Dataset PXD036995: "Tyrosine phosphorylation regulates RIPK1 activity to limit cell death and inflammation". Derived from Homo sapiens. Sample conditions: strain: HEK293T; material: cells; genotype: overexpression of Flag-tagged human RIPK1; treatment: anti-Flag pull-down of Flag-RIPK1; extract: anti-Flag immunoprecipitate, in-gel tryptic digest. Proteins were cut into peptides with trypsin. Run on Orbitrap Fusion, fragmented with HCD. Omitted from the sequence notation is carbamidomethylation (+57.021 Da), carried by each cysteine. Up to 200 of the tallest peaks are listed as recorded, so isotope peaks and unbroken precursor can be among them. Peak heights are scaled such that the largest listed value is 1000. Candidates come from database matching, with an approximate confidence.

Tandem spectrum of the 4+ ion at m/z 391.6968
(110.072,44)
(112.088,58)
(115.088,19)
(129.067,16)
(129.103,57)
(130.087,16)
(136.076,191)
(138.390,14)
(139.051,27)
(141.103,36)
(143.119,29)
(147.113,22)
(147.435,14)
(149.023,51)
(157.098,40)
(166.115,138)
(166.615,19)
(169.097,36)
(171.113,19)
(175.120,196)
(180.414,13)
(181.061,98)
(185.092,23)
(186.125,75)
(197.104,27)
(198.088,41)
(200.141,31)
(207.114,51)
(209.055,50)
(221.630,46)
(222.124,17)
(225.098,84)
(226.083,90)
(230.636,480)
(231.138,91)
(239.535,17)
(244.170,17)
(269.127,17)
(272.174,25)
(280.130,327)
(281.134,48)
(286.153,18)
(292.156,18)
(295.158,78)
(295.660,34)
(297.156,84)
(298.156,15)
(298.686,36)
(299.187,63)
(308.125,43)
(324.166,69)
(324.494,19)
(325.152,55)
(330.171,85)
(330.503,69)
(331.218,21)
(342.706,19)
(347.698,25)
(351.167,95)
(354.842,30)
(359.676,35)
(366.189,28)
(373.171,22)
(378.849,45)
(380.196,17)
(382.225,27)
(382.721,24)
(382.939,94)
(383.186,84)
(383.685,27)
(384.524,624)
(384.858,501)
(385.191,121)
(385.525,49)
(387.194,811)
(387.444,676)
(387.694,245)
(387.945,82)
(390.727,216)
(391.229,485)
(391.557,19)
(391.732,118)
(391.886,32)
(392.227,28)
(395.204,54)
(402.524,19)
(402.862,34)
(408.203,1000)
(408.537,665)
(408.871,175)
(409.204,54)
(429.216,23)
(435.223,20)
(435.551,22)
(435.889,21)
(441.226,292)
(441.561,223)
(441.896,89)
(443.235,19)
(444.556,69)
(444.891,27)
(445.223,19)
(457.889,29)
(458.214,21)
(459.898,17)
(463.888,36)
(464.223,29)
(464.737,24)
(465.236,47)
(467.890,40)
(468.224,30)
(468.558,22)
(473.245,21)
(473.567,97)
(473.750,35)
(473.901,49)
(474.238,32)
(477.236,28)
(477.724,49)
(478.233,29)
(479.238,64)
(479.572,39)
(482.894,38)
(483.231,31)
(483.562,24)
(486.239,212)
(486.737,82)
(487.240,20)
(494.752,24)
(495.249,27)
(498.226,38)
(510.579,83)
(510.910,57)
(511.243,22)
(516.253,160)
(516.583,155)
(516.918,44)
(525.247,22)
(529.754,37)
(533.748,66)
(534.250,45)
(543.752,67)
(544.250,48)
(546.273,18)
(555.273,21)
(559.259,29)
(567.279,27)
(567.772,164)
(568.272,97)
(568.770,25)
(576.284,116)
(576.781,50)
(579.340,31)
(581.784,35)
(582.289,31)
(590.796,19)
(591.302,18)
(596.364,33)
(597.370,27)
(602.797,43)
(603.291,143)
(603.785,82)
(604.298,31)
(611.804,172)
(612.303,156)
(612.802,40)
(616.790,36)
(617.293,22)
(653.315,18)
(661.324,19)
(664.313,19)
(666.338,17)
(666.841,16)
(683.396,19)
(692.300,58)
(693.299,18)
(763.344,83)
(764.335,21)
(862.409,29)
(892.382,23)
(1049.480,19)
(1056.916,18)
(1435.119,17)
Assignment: QNVAYNREEERR
Confidence in the match: very high
Modified residues: none; Chemical formula: C63H102N24O23; Matched intensity: 64%; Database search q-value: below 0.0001; Organism: Homo sapiens
Labelled peaks:
y9³⁺	408.203
parent-H2O⁴⁺	387.194
parent-NH3⁴⁺	387.444
y9³⁺ 13C	408.537
y8³⁺	384.524
y8³⁺ 13C	384.858
y3²⁺	230.636
y10³⁺	441.226
parent-NH3⁴⁺ 13C	387.694
y10³⁺ 13C	441.561
y7-NH3²⁺	486.239
y1	175.120
immonium Y	136.076
y9³⁺ 13C2	408.871
y9²⁺	611.804
y8-NH3²⁺	567.772
y9²⁺ 13C	612.303
y9-NH3²⁺	603.291
y2²⁺	166.115
y8³⁺ 13C2	385.191
b5	576.284
y8-NH3²⁺ 13C	568.272
y5-NH3²⁺	351.167
y3²⁺ 13C	231.138
b2-NH3	226.083
y10³⁺ 13C2	441.896
y7³⁺	330.171
b2-H2O	225.098
parent-NH3⁴⁺ 13C2	387.945
y7-NH3²⁺ 13C	486.737
y4²⁺	295.158
y7³⁺ 13C	330.503
b3-H2O	324.166
b9-H2O²⁺	543.752
y11³⁺	479.238
immonium R-NH3	112.088
b3-NH3	325.152
y9³⁺ 13C3	409.204
b4-H2O	395.204
y8³⁺ 13C3	385.525
b9-H2O²⁺ 13C	544.250
y3-H2O²⁺	221.630
y9-H2O²⁺	602.797
y9²⁺ 13C2	612.802
y11³⁺ 13C	479.572
b11³⁺	463.888
y5²⁺	359.676
y4²⁺ 13C	295.660
b11³⁺ 13C	464.223
b5-NH3	559.259
internal VA-CO	143.119
y4³⁺	197.104
y7²⁺ 13C	495.249
y8-H2O²⁺	567.279
y8-NH3²⁺ 13C2	568.770
y7²⁺	494.752
y6-NH3²⁺	429.216
y2	331.218
y7-NH3²⁺ 13C2	487.240
internal VA	171.113
y2²⁺ 13C	166.615
y3-NH3	443.235
y10²⁺	661.324
y6³⁺	292.156
y4-H2O²⁺	286.153
y3-NH3²⁺	222.124